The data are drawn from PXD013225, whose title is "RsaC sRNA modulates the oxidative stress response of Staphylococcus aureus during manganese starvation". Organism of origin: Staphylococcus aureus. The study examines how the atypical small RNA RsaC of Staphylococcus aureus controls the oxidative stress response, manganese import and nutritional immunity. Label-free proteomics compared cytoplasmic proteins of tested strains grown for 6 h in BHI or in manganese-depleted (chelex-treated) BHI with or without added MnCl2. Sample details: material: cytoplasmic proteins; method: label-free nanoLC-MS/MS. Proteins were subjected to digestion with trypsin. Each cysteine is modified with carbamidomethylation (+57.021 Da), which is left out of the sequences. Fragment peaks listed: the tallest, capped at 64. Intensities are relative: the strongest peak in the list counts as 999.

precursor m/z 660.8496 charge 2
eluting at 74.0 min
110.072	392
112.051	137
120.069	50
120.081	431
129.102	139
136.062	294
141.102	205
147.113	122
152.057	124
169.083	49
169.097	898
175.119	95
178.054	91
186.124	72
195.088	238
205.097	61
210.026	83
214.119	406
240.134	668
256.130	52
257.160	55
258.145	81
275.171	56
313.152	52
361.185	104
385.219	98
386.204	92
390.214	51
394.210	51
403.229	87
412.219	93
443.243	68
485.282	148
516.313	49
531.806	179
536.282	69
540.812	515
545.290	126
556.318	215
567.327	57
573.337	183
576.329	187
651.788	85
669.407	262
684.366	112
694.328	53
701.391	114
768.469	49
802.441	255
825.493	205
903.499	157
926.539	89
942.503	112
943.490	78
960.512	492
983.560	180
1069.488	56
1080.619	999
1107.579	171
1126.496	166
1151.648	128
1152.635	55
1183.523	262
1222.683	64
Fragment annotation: [(147.113, "y1"), (275.171, "y2"), (403.229, "y3"), (516.313, "y4"), (573.337, "y5"), (701.391, "y6"), (802.441, "y7"), (960.512, "y9"), (1107.579, "y10"), (214.119, "b3"), (361.185, "b4"), (129.102, "y1-H2O"), (257.160, "y2-H2O"), (258.145, "y2-NH3"), (385.219, "y3-H2O"), (386.204, "y3-NH3"), (684.366, "y6-NH3"), (443.243, "y8-H2O²⁺"), (942.503, "y9-H2O"), (943.490, "y9-NH3"), (545.290, "y10-H2O²⁺"), (186.124, "a3"), (120.081, "F immonium")]
Best match: GGVFGTTQGLQQK (prob. 0.99)
Chemical formula: C57H93N17O19
Theoretical neutral mass: 1319.6834 Da
Precursor mass error: +1.0 ppm
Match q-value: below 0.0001
Source protein: Pyruvate dehydrogenase E1 component subunit beta (bfmBAB, A0A2S6DCL9)
Species: Staphylococcus aureus